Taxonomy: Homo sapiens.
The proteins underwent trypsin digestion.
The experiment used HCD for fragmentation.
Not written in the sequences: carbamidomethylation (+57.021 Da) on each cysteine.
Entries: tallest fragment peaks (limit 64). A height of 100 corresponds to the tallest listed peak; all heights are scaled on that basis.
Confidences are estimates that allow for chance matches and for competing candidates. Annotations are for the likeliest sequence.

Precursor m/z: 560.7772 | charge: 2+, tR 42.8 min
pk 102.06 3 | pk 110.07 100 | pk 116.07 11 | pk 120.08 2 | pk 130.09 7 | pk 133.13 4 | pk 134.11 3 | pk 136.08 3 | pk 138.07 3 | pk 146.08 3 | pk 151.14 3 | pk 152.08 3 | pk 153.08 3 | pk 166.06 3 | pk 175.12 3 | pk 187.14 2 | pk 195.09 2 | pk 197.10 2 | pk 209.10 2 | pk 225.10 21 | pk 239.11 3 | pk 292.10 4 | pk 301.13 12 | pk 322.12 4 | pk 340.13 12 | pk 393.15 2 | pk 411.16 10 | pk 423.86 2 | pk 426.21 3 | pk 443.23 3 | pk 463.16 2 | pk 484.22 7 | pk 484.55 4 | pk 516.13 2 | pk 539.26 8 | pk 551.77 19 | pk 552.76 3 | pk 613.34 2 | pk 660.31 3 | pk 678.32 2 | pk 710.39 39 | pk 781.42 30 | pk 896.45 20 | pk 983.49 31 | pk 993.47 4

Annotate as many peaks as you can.
175.12 = y1 +R, 443.23 = y4 +PNG, 613.34 = y6 +GL, 710.39 = y7 +P, 781.42 = y8 +A, 896.45 = y9 +D, 983.49 = y10 +S, 225.10 = b2 +HS, 340.13 = b3 +D, 411.16 = b4 +A, 678.32 = b7 +PGL, 426.21 = y4-17, 322.12 = b3-18, 393.15 = b4-18, 660.31 = b7-18, 197.10 = a2, 551.77 = parent-18^2, 110.07 = immonium H

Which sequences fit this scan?
HSDAPGLPNGR
Match confidence: almost certain, 99%

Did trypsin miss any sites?
The peptide contains none.

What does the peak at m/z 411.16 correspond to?
Peak at m/z 411.16, assigned b4: the first 4 residues (HSDA), charge 1+.